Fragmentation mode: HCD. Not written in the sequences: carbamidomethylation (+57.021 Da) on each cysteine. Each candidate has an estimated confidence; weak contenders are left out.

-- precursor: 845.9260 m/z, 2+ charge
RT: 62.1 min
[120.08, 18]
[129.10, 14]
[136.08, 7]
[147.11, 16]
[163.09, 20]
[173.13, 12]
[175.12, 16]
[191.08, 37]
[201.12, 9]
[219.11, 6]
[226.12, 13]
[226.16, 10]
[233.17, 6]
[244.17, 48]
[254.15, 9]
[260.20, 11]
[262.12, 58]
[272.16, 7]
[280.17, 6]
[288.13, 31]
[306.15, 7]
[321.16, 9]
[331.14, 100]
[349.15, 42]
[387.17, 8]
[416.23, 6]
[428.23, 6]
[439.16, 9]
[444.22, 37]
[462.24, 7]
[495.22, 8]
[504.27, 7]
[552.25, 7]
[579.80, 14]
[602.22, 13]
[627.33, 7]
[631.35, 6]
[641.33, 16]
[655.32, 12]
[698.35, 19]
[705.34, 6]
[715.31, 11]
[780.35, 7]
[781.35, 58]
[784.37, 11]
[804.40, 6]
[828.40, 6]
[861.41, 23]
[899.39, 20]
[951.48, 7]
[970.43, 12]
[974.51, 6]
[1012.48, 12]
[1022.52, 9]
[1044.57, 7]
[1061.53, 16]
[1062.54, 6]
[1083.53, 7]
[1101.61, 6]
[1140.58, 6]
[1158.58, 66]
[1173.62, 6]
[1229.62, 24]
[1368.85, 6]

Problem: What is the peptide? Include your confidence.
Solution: (+43.01)-FASIAPSIYGHEDIK (confidence 0.99)

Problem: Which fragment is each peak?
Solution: 120.08 imm F, 129.10 y_1-H2O, 136.08 imm Y, 147.11 y_1, 163.09 a_1, 173.13 int. SI-CO, 191.08 b_1, 201.12 int. SI, 254.15 int. ASI-H2O, 260.20 y_2, 262.12 b_2, 272.16 int. ASI, 321.16 a_3, 331.14 b_3-H2O, 349.15 b_3, 439.16 int. GHED, 444.22 b_4-H2O, 462.24 b_4, 504.27 y_4, 579.80 y_10 2+, 641.33 y_5, 655.32 int. PSIYGH, 698.35 y_6, 861.41 y_7, 1061.53 y_9, 1158.58 y_10, 1229.62 y_11

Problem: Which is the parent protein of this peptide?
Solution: DNA replication licensing factor MCM2 (MCM2, P49736), residues 478 to 492.

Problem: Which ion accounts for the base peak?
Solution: The ion at m/z 331.14 is b_3-H2O, corresponding to the first 3 residues (FAS), charge 1+ after loss of water.

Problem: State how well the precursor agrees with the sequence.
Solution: The error is +0.7 ppm relative to the theoretical m/z of 845.9254.